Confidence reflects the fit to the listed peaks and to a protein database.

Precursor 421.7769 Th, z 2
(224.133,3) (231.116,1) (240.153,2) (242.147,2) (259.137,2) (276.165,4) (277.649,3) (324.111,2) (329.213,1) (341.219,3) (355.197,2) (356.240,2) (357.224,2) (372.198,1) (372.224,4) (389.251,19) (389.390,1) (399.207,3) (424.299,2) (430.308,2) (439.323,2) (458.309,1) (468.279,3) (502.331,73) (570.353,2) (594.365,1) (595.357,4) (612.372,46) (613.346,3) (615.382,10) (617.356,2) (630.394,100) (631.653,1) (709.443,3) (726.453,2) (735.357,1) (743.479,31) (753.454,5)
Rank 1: VLQILTR
Posterior probability: 99%
PTMs: none; Chemical formula: C38H71N11O10; Monoisotopic mass: 841.5385 Da; Intensity explained: 67%; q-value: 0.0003; From protein: Chaperone protein ClpB (clpB, A0A1J7CHJ3); Organism: Flavobacterium johnsoniae; Neutral mass: 841.539 Da
Ion assignments: y2+ 276.17, b3+ 341.22, y3-NH3+ 372.22, y3+ 389.25, y4+ 502.33, y5+ 630.39, y6-NH3+ 726.45, y6+ 743.48

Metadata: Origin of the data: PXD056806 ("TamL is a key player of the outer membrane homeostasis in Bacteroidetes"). Species of origin: Flavobacterium johnsoniae. Experimental condition: medium: CYE medium. The digest was prepared with trypsin. Spectra were acquired on timsTOF Pro.